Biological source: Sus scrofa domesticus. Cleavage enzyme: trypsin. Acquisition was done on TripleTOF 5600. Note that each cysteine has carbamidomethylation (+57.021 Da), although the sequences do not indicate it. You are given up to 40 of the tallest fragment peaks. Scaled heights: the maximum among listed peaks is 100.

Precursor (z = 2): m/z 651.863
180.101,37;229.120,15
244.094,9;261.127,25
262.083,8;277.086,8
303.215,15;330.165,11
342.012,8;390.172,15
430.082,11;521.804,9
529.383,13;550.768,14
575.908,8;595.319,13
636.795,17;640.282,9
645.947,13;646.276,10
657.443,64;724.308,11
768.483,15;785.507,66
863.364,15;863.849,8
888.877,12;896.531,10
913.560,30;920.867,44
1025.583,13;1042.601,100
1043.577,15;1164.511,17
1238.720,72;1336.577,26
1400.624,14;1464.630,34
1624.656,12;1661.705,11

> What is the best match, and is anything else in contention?
- LM[Oxidation]EQQGALLKR, confident

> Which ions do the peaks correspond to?
1042.601 = y_9 | 785.507 = y_7 | 657.443 = y_6 | 913.560 = y_8 | 261.127 = b_2 | 390.172 = b_3 | 303.215 = y_2 | 1025.583 = y_9-NH3 | 529.383 = y_4 | 595.319 = y_10++ | 896.531 = y_8-NH3 | 521.804 = y_9++ | 277.086 = internal-M[Oxidation]E

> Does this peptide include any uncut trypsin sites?
Missed sites: 1, after K10.